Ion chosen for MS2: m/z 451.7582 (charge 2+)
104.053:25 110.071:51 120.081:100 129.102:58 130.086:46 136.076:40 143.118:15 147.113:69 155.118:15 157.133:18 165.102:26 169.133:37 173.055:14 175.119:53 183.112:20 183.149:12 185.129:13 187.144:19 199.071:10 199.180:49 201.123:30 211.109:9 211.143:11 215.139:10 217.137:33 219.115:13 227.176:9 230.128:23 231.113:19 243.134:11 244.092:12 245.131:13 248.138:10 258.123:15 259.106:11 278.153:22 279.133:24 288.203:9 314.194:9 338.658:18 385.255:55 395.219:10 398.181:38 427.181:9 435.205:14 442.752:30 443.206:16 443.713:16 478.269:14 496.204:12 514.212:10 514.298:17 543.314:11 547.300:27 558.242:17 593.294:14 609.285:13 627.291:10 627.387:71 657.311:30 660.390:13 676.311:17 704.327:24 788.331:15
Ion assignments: 120.081 = imm F, 175.119 = y1, 248.138 = a2, 258.123 = b2-H2O, 259.106 = b2-NH3, 288.203 = y2, 314.194 = y5^2, 385.255 = y3, 442.752 = precursor-H2O^2, 514.298 = y4, 627.387 = y5
ID: QFLEPIR - 99%
Modifications: none
Molecular formula: C42H67N11O11
Calculated mass: 901.5022 Da
Precursor error: -0.3 ppm
Matched intensity: 25%
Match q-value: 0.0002
Measured neutral mass: 901.502 Da
Residues whose order the peaks leave open: Q1-F2

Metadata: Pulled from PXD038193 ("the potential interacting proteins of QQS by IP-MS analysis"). Sample species: Arabidopsis thaliana. Sample conditions: material: anthers; time: flower stage 12-15; genotype: QQS overexpression (35S:QQS-GFP); extract: anti-GFP immunoprecipitation. Enzyme used for proteolysis: trypsin. Data were collected with HCD fragmentation on LTQ.